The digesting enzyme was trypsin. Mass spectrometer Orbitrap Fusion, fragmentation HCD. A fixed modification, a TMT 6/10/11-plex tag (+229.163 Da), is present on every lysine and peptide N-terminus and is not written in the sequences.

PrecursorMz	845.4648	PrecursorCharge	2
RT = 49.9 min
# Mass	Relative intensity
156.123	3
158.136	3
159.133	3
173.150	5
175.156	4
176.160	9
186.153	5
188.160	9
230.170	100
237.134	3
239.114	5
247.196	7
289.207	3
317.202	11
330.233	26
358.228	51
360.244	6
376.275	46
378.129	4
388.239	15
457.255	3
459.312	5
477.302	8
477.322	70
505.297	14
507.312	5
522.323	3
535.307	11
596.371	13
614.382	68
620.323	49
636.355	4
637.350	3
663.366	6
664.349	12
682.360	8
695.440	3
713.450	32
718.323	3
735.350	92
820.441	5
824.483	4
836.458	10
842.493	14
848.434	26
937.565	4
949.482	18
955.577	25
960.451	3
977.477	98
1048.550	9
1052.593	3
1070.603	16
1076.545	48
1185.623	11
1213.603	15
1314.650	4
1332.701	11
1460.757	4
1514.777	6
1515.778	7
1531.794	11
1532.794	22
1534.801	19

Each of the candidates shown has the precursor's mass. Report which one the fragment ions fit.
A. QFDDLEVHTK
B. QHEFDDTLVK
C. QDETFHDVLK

Option A. Ion matches (b and y): 18 for A, 4 for B and 4 for C.

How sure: 0.99
Labelled peaks:
230.17: cleaved tag
237.13: int(VH)
239.11: int(HT)
330.23: a1
358.23: b1
376.28: y1
378.13: int(FDD)
459.31: y2-H2O
477.30: a2
477.32: y2
505.30: b2
596.37: y3-H2O
614.38: y3
620.32: b3
695.44: y4-H2O
713.45: y4
718.32: b4-NH3
735.35: b4
820.44: a5
824.48: y5-H2O
836.46: precursor-H2O 2+
842.49: y5
848.43: b5
937.57: y6-H2O
949.48: a6
955.58: y6
960.45: b6-NH3
977.48: b6
1048.55: a7
1052.59: y7-H2O
1070.60: y7
1076.55: b7
1185.62: y8
1213.60: b8
1314.65: b9
1332.70: y9